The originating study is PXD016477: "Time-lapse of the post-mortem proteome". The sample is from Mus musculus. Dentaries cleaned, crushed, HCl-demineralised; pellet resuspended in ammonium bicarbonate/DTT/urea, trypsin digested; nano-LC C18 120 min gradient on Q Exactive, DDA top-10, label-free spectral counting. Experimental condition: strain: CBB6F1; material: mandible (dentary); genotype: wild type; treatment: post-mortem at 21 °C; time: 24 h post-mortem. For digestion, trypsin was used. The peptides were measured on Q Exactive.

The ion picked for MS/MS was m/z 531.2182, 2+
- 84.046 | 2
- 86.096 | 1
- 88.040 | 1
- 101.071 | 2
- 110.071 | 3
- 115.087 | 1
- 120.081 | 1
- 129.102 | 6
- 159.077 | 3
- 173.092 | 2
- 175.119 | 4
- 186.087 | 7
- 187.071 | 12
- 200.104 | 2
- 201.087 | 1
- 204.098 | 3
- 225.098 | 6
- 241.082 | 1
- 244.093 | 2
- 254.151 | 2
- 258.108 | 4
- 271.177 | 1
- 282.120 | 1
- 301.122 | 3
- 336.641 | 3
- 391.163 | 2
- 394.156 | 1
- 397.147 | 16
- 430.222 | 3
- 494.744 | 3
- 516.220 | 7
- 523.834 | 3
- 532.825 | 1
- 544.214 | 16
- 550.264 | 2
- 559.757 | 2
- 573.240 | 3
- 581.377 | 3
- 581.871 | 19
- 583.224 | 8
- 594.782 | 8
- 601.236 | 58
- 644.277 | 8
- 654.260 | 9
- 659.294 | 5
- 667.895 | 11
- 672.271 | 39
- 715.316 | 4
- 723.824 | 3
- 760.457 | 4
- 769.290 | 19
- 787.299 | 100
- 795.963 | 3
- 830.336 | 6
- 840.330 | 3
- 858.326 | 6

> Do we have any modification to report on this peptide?
Modifications to report: none.

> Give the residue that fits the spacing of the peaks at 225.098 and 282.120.
The gap comes to 57.022. The residue that fits is glycine (G), residue mass 57.021.

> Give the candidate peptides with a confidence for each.
  HSGDFGADAQG - 99%

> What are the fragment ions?
y2	204.098
b2	225.098
b3	282.120
b4	397.147
b5	544.214
b6	601.236
b6^2+	301.122
b7	672.271
b7^2+	336.641
b8	787.299
b8^2+	394.156
y2-18	186.087
y2-17	187.071
y3-17	258.108
b6-18	583.224
b7-18	654.260
b8-18	769.290
b9-18	840.330
a5	516.220
a6	573.240
a7	644.277
int(AQ)	200.104
int(GAD)	244.093
int(DFGA)	391.163
imm D	88.040
imm Q	101.071
imm H	110.071
imm F	120.081

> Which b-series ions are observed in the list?
b2, b3, b4, b5, b6, b7 and b8.

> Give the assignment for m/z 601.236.
The ion at m/z 601.236 is b6, corresponding to the first 6 residues (HSGDFG), charge 1+.

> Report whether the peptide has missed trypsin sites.
None present.